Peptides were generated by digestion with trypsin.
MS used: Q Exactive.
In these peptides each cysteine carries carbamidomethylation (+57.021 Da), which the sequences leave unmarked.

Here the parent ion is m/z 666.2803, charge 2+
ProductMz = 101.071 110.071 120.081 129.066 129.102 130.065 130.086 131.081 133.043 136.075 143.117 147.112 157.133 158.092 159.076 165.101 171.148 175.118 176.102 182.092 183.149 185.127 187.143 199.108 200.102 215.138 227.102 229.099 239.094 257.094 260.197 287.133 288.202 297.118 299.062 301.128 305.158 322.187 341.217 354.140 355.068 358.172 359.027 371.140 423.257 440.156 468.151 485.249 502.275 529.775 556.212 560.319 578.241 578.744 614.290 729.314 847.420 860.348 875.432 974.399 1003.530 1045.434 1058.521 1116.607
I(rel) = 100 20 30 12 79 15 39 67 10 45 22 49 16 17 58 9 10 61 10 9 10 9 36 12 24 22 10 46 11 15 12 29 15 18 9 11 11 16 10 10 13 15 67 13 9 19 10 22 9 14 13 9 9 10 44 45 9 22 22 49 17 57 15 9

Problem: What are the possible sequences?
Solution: {"SAQANMDEYFR": "strong"}

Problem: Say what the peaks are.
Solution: [(101.071, "imm(Q)"), (131.081, "a2"), (175.118, "y1"), (159.076, "b2"), (1045.434, "y8"), (974.399, "y7"), (136.075, "imm(Y)"), (729.314, "y5"), (614.290, "y4"), (120.081, "imm(F)"), (287.133, "b3"), (485.249, "y3"), (860.348, "y6"), (158.092, "y1-NH3"), (322.187, "y2"), (358.172, "b4"), (305.158, "y2-NH3"), (578.744, "y9-NH3²⁺"), (578.241, "y9-H2O²⁺")]

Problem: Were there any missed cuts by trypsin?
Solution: Zero missed sites.

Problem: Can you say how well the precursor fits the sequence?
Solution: Taking 666.2879 as the calculated m/z, the error equals -11.4 ppm.

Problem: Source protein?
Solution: NFACT RNA-binding domain-containing protein (NITMOv2_3667, A0A0K2GGU2), residues 274 to 284.